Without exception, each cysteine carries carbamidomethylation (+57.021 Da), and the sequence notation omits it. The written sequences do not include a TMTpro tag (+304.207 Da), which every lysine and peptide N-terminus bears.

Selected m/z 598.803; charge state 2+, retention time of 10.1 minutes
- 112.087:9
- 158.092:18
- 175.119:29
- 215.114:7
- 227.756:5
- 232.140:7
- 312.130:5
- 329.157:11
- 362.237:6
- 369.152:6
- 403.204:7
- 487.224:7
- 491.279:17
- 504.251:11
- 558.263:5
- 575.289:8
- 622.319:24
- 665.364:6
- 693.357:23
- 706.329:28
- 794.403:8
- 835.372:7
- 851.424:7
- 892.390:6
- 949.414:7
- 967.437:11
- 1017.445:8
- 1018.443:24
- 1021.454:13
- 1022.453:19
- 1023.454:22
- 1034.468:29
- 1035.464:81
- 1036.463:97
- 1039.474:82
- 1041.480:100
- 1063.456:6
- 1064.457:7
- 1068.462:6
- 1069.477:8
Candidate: GEMATGNGR
Reliability: confident, 99%
Other contenders: nothing close
Mods: only the fixed ones
Intensity explained: 31%
Bonds covered: 8 of 8
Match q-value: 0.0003
From protein: Prefoldin subunit 3 (VBP1, P61758)
Species: Homo sapiens
Precursor neutral mass: 1195.591 Da
Interpreted peaks: y1 at 175.119 | y7 at 706.329 | b3 at 622.319 | b4 at 693.357 | y1-NH3 at 158.092 | b2 at 491.279 | y3-NH3 at 329.157 | y5 at 504.251 | immonium R-NH3 at 112.087 | b5 at 794.403 | y6 at 575.289 | y2-NH3 at 215.114 | y4 at 403.204 | b6 at 851.424 | y8 at 835.372 | y2 at 232.140 | y5-NH3 at 487.224 | b1 at 362.237 | a4 at 665.364 | y6-NH3 at 558.263

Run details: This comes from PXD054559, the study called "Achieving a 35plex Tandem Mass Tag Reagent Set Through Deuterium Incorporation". The analysed material came from Homo sapiens. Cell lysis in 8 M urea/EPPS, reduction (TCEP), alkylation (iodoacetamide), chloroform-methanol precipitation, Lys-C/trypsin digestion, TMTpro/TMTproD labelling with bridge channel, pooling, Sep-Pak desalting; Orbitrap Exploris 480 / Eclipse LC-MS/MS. Sample conditions: material: cells. Proteolysis: trypsin. Tandem mass spectra were obtained by HCD.